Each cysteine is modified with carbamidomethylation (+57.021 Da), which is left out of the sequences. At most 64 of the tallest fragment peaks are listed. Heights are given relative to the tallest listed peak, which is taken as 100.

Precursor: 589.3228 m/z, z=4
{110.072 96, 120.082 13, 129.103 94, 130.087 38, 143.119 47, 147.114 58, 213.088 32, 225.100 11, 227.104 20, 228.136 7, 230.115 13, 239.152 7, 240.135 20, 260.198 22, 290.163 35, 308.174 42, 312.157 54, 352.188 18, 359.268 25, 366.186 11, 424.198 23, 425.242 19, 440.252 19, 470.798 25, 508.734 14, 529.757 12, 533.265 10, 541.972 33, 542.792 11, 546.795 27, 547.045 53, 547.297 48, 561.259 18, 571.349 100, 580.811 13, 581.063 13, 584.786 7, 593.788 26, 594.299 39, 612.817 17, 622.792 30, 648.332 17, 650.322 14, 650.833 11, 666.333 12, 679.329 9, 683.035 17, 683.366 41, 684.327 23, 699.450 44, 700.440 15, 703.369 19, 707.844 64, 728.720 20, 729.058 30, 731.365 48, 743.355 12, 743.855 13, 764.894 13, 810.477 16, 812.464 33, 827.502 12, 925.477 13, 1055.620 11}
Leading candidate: GIHSAQHPETQLDLQKPDVIK
Chance of being right: 0.99
PTMs: none; Error: +9.8 ppm; Explained intensity: 82%; Cleavages seen: 14 of 20; Stretches of unproven order: G1-I2, S4-Q6, P8-T10, P17-D18
Annotation:
y5+: 571.349
H immonium: 110.072
y1-H2O+: 129.103
b13++: 707.844
y1+: 147.114
internal PDV: 312.157
y19++++ isotope: 547.045
y19++++ 2nd isotope: 547.297
b7+: 731.365
a2+: 143.119
y6+: 699.450
b3+: 308.174
y18+++ isotope: 683.366
b6+: 594.299
y1-NH3+: 130.087
b3-H2O+: 290.163
y14++: 812.464
y14+++: 541.972
internal PD: 213.088
y19+++ isotope: 729.058
y19++++: 546.795
b11++: 593.788
y8++: 470.798
y3+: 359.268
internal HSAQ: 424.198
internal PETQLD: 684.327
y2+: 260.198
y19+++: 728.720
internal PE: 227.104
internal KPDV: 440.252
internal PDVI: 425.242
a7+: 703.369
y18+++: 683.035
y7-NH3+: 810.477
b12++: 650.322
internal TQ: 230.115
y7+: 827.502
b10++: 529.757
y9+: 1055.620
b7++: 366.186
internal HS: 225.100
b11-H2O++: 584.786

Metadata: Organism(s): Homo sapiens. The experiment used HCD for fragmentation.